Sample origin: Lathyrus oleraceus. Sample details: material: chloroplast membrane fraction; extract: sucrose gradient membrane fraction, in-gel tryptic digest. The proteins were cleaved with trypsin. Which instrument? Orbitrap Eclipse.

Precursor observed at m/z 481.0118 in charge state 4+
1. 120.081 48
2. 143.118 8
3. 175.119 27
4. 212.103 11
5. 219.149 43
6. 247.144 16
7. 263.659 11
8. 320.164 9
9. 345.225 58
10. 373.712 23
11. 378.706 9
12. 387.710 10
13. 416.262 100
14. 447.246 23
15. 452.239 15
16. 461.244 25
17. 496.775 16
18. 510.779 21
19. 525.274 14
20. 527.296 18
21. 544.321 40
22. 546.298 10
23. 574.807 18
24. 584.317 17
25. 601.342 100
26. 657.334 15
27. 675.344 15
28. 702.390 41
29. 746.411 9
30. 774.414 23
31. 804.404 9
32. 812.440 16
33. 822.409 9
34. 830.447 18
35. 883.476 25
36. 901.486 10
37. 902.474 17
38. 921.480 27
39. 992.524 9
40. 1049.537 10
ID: RKDSSTVFVAGATGQAGIR (very strong)
PTMs: none
Monoisotopic mass: 1920.0177 Da
Precursor mass error: +0.2 ppm
Backbone bonds with an ion: 12 of 18
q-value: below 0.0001
Organism: Pisum sativum
Order not fixed by the main ion series: R1-T6, G17-I18
Fragment matches: 175.119 (y1 +R) | 345.225 (y3 +GI) | 416.262 (y4 +A) | 544.321 (y5 +Q) | 601.342 (y6 +G) | 702.390 (y7 +T) | 830.447 (y9 +GA) | 901.486 (y10 +A) | 675.344 (b6) | 774.414 (b7 +V) | 387.710 (b7^2) | 921.480 (b8 +F) | 461.244 (b8^2) | 510.779 (b9^2 +V) | 546.298 (b10^2 +A) | 574.807 (b11^2 +G) | 527.296 (y5-NH3) | 584.317 (y6-NH3) | 812.440 (y9-H2O) | 883.476 (y10-H2O) | 657.334 (b6-H2O) | 378.706 (b7-H2O^2) | 452.239 (b8-H2O^2) | 746.411 (a7) | 219.149 (int(VF-CO)) | 247.144 (int(VF)) | 120.081 (Imm-F)